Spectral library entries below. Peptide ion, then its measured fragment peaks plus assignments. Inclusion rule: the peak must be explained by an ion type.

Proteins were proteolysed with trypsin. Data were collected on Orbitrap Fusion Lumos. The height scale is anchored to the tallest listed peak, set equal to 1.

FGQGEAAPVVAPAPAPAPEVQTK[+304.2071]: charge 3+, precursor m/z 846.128
x=141.102 y=0.16 "int AP-CO", x=169.097 y=0.38 "int AP", x=197.128 y=0.07 "int PV", x=199.107 y=0.14 "int PE-CO", x=227.102 y=0.50 "int PE", x=240.134 y=0.11 "int AAP", x=266.149 y=0.18 "int PAP", x=296.196 y=0.13 "int PVV", x=326.170 y=0.32 "int PEV", x=331.711 y=0.08 "y3-H2O++"
x=333.155 y=0.07 "b3+", x=337.186 y=0.50 "int APAP", x=367.233 y=0.15 "int APVV", x=395.192 y=0.17 "int PAPE", x=451.319 y=0.57 "y1+", x=454.229 y=0.15 "int PEVQ", x=494.257 y=0.06 "int PAPEV", x=494.293 y=0.17 "y6-H2O++", x=494.786 y=0.07 "y6-NH3++", x=503.298 y=1.00 "y6++"
x=505.276 y=0.11 "int PAPAPA", x=535.323 y=0.13 "int PVVAPA", x=538.816 y=0.09 "y7++", x=552.366 y=0.91 "y2+", x=587.342 y=0.38 "y8++", x=643.282 y=0.19 "b7-H2O+", x=644.267 y=0.07 "b7-NH3+", x=661.293 y=0.28 "b7+", x=662.415 y=0.12 "y3-H2O+", x=663.399 y=0.22 "y3-NH3+"
x=671.387 y=0.26 "y10++", x=680.425 y=0.79 "y3+", x=755.432 y=0.08 "y12++", x=758.342 y=0.06 "b8+", x=779.493 y=0.46 "y4+", x=790.951 y=0.06 "y13++", x=857.413 y=0.24 "b9+", x=908.536 y=0.14 "y5+", x=956.481 y=0.26 "b10+", x=987.579 y=0.07 "y6-H2O+"
x=1005.588 y=0.94 "y6+", x=1027.518 y=0.31 "b11+", x=1076.624 y=0.10 "y7+", x=1173.677 y=0.46 "y8+", x=1195.609 y=0.13 "b13+", x=1341.768 y=0.13 "y10+"
Match confidence: firm, 99%

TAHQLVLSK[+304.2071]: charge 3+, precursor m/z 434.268
x=110.071 y=0.11 "imm H", x=266.124 y=0.14 "int HQ", x=269.679 y=0.04 "y2++", x=305.214 y=0.17 "whole tag", x=310.151 y=0.19 "b3+", x=337.162 y=0.06 "int AHQ", x=379.208 y=0.07 "int HQL", x=410.213 y=0.04 "a4+", x=438.209 y=0.47 "b4+", x=451.320 y=0.47 "y1+"
x=478.277 y=0.03 "int HQLV", x=520.341 y=0.03 "y2-H2O+", x=523.298 y=0.11 "a5+", x=533.281 y=0.05 "b5-H2O+", x=534.268 y=0.05 "b5-NH3+", x=538.352 y=1.00 "y2+", x=551.293 y=0.63 "b5+", x=622.364 y=0.05 "a6+", x=632.349 y=0.03 "b6-H2O+", x=633.333 y=0.02 "b6-NH3+"
x=633.424 y=0.05 "y3-H2O+", x=650.361 y=0.26 "b6+", x=651.434 y=0.22 "y3+"
Match confidence: firm, 99%